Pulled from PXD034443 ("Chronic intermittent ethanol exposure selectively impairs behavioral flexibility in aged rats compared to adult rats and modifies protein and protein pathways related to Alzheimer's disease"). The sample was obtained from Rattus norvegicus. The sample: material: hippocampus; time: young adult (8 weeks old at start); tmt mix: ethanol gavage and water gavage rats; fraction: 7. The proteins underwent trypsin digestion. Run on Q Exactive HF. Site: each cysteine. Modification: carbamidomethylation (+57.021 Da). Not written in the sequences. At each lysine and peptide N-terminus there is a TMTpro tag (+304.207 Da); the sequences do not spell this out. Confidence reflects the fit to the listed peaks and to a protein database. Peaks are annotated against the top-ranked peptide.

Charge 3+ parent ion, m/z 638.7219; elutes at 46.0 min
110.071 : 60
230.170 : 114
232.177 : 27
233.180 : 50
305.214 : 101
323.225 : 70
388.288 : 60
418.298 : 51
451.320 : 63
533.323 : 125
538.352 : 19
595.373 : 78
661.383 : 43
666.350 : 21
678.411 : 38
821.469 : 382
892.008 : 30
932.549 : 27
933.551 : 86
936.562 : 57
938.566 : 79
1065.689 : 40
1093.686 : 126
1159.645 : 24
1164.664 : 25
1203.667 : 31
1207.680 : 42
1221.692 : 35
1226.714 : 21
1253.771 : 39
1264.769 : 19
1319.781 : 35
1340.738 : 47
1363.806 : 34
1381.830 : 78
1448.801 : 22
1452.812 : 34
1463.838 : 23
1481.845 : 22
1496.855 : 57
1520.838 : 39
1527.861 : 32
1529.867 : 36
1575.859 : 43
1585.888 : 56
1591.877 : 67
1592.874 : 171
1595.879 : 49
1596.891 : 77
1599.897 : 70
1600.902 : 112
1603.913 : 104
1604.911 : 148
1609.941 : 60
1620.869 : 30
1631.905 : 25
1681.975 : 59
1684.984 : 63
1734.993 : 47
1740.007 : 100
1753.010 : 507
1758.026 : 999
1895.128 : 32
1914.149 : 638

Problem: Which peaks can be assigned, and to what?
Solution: y1 +K = 451.320 | y2 +S = 538.352 | y3 +G = 595.373 | y5 +PE = 821.469 | y6 +K = 1253.771 | y7 +Q = 1381.830 | y8 +D = 1496.855 | b1 +L = 418.298 | b2 +D = 533.323 | b3 +Q = 661.383 | b4 +K = 1093.686 | b6 +PE = 1319.781 | b8 +GS = 1463.838 | y7-H2O = 1363.806 | a4 = 1065.689 | precursor = 1914.149 | whole tag = 305.214

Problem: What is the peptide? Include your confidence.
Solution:
#1 LDQKPEGSK (prob. 99%)